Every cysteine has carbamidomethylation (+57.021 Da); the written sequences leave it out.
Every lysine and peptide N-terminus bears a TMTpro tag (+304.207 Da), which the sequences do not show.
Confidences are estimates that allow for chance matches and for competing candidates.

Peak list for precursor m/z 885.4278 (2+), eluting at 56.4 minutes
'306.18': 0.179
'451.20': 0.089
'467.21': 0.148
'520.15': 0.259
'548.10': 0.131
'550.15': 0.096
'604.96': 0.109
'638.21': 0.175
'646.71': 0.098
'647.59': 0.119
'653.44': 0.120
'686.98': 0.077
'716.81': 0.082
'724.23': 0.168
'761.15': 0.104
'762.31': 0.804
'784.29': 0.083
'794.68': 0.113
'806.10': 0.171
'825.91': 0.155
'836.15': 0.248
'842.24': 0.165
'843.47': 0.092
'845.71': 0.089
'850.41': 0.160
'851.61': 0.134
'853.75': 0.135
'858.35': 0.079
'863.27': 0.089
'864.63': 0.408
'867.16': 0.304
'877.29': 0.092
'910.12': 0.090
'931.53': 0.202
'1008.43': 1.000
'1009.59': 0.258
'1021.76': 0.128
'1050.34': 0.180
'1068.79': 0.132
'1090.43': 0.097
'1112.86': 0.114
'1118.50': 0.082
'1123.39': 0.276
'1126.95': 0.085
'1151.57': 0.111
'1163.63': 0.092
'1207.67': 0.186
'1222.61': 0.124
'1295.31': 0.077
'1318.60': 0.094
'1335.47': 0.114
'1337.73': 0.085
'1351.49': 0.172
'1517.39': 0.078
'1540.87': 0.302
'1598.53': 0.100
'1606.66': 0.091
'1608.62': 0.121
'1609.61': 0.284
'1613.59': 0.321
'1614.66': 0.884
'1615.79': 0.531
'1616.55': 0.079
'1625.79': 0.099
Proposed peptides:
* NEVDMSNIQEMR (confidence 99%)
Modifications: only the fixed ones
Explained intensity: 31%
Bond coverage: 8 of 11
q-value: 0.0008
Taxon: Mus musculus
Neutral mass: 1768.841 Da
Stretches of unproven order: S6-I8, M11-R12
Fragment matches:
'306.18': 0.179 <y2>
'451.20': 0.089 <none>
'467.21': 0.148 <none>
'520.15': 0.259 <a2>
'548.10': 0.131 <b2>
'550.15': 0.096 <none>
'604.96': 0.109 <none>
'638.21': 0.175 <none>
'646.71': 0.098 <none>
'647.59': 0.119 <none>
'653.44': 0.120 <none>
'686.98': 0.077 <none>
'716.81': 0.082 <none>
'724.23': 0.168 <none>
'761.15': 0.104 <none>
'762.31': 0.804 <b4>
'784.29': 0.083 <none>
'794.68': 0.113 <none>
'806.10': 0.171 <none>
'825.91': 0.155 <none>
'836.15': 0.248 <none>
'842.24': 0.165 <none>
'843.47': 0.092 <none>
'845.71': 0.089 <none>
'850.41': 0.160 <none>
'851.61': 0.134 <none>
'853.75': 0.135 <none>
'858.35': 0.079 <none>
'863.27': 0.089 <none>
'864.63': 0.408 <none>
'867.16': 0.304 <none>
'877.29': 0.092 <y7>
'910.12': 0.090 <none>
'931.53': 0.202 <none>
'1008.43': 1.000 <y8>
'1009.59': 0.258 <y8 iso1>
'1021.76': 0.128 <none>
'1050.34': 0.180 <none>
'1068.79': 0.132 <none>
'1090.43': 0.097 <none>
'1112.86': 0.114 <none>
'1118.50': 0.082 <none>
'1123.39': 0.276 <y9>
'1126.95': 0.085 <none>
'1151.57': 0.111 <none>
'1163.63': 0.092 <none>
'1207.67': 0.186 <b8>
'1222.61': 0.124 <y10>
'1295.31': 0.077 <none>
'1318.60': 0.094 <b9-NH3>
'1335.47': 0.114 <b9>
'1337.73': 0.085 <none>
'1351.49': 0.172 <y11>
'1517.39': 0.078 <none>
'1540.87': 0.302 <none>
'1598.53': 0.100 <none>
'1606.66': 0.091 <none>
'1608.62': 0.121 <none>
'1609.61': 0.284 <none>
'1613.59': 0.321 <none>
'1614.66': 0.884 <none>
'1615.79': 0.531 <none>
'1616.55': 0.079 <none>
'1625.79': 0.099 <none>

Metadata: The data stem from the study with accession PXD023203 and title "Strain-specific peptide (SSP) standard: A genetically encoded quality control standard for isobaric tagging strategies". Organism of origin: Mus musculus. Sample details: material: liver; mixed channels: liver from 8 mouse strains (129S1/SvImJ, A/J, C57BL/6J, CAST/EiJ, NOD/ShiLtJ, NZO/HlLtJ, PWK/PhJ, WSB/EiJ). The proteins were cleaved with trypsin. Spectra were recorded on Orbitrap Eclipse using CID fragmentation. MS2 resolution: low (0.5 m/z tolerance).